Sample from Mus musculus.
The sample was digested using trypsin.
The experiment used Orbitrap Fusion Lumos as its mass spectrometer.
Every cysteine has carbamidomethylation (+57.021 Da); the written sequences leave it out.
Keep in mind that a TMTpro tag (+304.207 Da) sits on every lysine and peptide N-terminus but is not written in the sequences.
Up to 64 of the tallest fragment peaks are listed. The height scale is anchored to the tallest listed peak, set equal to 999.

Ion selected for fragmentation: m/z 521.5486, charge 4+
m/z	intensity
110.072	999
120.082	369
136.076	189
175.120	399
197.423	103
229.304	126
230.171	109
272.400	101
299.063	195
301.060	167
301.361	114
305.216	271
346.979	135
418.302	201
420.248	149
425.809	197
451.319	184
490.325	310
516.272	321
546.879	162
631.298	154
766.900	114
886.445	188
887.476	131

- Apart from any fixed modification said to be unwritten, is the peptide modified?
  None.

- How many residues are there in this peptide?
  Its length is 13 residues.

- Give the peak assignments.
  110.07 = Imm-H, 120.08 = Imm-F, 175.12 = y1, 305.22 = cleaved tag, 418.30 = b1, 425.81 = b2 2+, 490.33 = b3 2+, 516.27 = y4, 631.30 = y5

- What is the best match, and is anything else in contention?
  LKELGATMDGFHR (prob. 0.99)

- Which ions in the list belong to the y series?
  y1, y4 and y5.

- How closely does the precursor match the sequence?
  Against the calculated m/z of 521.5458, the error is +5.4 ppm.

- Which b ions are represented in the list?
  b1, b2 and b3.

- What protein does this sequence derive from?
  WASH complex subunit 5 (Washc5, Q8C2E7), residues 741 to 753.